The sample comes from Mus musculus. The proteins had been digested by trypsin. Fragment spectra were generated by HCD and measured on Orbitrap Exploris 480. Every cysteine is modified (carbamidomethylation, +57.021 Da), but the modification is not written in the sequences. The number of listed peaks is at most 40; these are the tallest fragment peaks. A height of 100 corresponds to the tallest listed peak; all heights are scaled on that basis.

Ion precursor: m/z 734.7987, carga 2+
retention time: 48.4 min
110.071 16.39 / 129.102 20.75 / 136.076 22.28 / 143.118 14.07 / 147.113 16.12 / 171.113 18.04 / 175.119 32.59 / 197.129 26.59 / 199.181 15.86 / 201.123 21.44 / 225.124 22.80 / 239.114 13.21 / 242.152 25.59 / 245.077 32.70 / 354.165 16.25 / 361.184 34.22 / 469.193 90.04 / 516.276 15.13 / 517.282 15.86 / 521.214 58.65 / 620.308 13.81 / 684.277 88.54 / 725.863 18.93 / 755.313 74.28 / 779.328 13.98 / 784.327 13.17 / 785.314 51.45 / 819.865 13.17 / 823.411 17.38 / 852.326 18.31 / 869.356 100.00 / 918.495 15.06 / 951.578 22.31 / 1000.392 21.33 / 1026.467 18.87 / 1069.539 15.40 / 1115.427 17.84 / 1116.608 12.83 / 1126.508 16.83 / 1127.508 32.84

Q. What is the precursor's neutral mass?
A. 1467.583 Da, found by subtracting 1.00728 from the m/z and multiplying the difference by 2.

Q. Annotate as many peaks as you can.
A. 175.119 y(1)+; 361.184 y(3)+; 521.214 y(4)+; 684.277 y(5)+; 755.313 y(6)+; 869.356 y(7)+; 1000.392 y(8)+; 1115.427 y(9)+; 225.124 b(2)+; 354.165 b(3)+; 469.193 b(4)+; 785.314 b(7)+; 852.326 y(7)-NH3+; 197.129 a(2)+; 245.077 internal ED; 136.076 Y immonium

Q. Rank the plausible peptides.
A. [Gln->pyro-Glu]-QLEDMNAYCGER 0.99

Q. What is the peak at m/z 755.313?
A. m/z 755.313 is assigned as y(6)+, that is, the last 6 residues (AYCGER), charge 1+.

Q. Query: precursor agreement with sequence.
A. Using the theoretical m/z of 734.7952, one obtains an error of +4.8 ppm.